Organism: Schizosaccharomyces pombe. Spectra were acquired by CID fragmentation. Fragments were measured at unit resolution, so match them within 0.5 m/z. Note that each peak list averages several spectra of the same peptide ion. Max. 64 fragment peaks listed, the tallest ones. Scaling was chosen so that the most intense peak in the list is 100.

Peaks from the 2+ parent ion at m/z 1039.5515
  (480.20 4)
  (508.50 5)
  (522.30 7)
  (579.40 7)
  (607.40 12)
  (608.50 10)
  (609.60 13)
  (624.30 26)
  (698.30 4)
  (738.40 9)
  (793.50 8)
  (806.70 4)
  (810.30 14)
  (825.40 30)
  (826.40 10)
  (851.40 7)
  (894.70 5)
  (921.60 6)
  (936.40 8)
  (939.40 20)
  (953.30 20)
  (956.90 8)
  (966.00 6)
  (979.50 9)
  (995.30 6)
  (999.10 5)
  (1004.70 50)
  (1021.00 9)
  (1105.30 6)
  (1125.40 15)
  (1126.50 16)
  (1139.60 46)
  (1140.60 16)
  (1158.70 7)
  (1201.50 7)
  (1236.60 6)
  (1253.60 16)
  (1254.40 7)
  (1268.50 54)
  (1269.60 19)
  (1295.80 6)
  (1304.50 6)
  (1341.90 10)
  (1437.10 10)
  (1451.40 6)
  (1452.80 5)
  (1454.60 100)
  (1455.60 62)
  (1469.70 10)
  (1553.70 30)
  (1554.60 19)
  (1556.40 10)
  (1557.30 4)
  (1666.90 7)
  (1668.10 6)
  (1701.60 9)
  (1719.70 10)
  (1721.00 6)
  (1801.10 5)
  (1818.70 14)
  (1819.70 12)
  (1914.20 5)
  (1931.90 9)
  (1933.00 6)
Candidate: LGQLLVWEWQSESYVLK
Conf.: secure, 99%
Mods: none; Intensity explained: 71%; Cleavages seen: 13 of 16; Protein match: Periodic tryptophan protein 2 homolog (SPBC713.04c, Q9C1X1); Residues: 318-334; Order not shown by the fragments: L1-L4
Interpreted peaks:
- 522.30: y4
- 607.40: b6-NH3
- 624.30: b6
- 738.40: y6
- 793.50: b7-NH3
- 810.30: b7
- 825.40: y7
- 826.40: y7 M+1
- 921.60: b8-H2O
- 936.40: y8-NH3
- 939.40: b8
- 953.30: y8
- 1125.40: b9
- 1139.60: y9
- 1140.60: y9 M+1
- 1236.60: b10-NH3
- 1253.60: b10
- 1254.40: b10 M+1
- 1268.50: y10
- 1269.60: y10 M+1
- 1452.80: b12-NH3
- 1454.60: y11
- 1455.60: y11 M+1
- 1469.70: b12
- 1553.70: y12
- 1554.60: y12 M+1
- 1666.90: y13
- 1668.10: y13 M+1
- 1701.60: b14-H2O
- 1719.70: b14
- 1818.70: b15
- 1819.70: b15 M+1
- 1931.90: b16
- 1933.00: b16 M+1